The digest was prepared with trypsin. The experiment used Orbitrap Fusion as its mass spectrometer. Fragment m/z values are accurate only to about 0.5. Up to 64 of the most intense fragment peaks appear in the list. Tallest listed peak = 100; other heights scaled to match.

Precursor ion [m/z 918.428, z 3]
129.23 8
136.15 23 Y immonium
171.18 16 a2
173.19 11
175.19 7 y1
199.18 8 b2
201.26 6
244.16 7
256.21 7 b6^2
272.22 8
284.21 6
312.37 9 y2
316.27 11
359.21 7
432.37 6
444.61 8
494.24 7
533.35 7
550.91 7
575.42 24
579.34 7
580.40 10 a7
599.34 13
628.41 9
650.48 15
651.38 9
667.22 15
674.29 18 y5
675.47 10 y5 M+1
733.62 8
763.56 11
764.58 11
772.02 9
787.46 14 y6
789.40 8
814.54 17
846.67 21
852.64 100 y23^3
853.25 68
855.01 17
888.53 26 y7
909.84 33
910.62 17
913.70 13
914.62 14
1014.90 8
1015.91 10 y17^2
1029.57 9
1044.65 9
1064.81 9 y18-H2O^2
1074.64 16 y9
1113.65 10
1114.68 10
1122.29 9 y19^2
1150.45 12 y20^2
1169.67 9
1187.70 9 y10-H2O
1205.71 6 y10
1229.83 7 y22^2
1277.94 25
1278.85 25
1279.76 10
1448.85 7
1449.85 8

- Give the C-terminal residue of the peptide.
  R = arginine.

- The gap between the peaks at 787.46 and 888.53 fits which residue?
  For a gap of 101.07, the match is threonine (T), with residue mass 101.05.

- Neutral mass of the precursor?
  2752.262 Da, calculated as (m/z − 1.00728) × 3.

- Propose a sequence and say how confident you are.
  VVPGTGPDQYNVASYMSVTLSC[Carbamidomethyl]DHR
ID confidence: 99%

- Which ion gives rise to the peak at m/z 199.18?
  At m/z 199.18 the ion is b2, which denotes the first 2 residues (VV), charge 1+.

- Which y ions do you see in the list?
  y1, y2, y5, y6, y7, y9, y10, y17, y19, y20, y22 and y23.

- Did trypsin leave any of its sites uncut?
  There are none.

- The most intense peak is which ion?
  The signal at m/z 852.64 is annotated y23^3: the last 23 residues (PGTGPDQYNVASYMSVTLSCDHR), charge 3+.